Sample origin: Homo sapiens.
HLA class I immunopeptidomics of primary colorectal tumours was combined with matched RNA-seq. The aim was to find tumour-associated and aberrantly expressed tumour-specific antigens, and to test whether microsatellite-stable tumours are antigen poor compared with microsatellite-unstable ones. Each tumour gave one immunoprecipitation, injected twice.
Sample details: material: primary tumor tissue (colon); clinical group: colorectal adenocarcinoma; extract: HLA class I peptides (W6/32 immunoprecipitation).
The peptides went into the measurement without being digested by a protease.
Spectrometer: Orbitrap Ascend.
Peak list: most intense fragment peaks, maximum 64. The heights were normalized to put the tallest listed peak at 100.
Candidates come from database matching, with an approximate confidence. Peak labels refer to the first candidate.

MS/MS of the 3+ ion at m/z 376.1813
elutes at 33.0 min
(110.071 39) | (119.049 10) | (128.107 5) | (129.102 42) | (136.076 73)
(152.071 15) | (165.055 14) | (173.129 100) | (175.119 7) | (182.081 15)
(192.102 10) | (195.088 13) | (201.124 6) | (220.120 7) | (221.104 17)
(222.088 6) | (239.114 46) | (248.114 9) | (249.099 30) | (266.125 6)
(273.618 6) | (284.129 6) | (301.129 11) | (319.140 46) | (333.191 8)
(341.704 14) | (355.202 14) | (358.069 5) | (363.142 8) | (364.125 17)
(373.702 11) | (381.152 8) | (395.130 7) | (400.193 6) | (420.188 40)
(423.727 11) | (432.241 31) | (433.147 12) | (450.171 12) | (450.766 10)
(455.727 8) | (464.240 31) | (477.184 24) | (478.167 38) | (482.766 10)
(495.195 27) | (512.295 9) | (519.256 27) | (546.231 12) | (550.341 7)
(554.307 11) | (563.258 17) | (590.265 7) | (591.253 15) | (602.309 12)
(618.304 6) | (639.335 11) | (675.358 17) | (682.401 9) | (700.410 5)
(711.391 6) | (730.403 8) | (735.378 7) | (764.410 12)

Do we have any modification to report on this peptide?
Negative.

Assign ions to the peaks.
182.08 (y1), 319.14 (y2), 420.19 (y3), 519.26 (y4), 266.13 (b2), 381.15 (b3), 495.20 (b4), 301.13 (y2-H2O), 248.11 (b2-H2O), 249.10 (b2-NH3), 363.14 (b3-H2O), 364.13 (b3-NH3), 477.18 (b4-H2O), 478.17 (b4-NH3), 590.27 (b5-H2O), 591.25 (b5-NH3), 173.13 (internal VT-CO), 201.12 (internal VT), 221.10 (internal TH-H2O), 239.11 (internal TH), 110.07 (immonium H), 136.08 (immonium Y)

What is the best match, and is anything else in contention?
QHDNIVTHY - 99%

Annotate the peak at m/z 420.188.
That peak, m/z 420.188, is y3: the last 3 residues (THY), charge 1+.

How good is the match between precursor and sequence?
The calculated m/z is 376.1807, so the error is +1.6 ppm.

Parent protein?
General vesicular transport factor p115 (USO1, O60763), residues 647 to 655.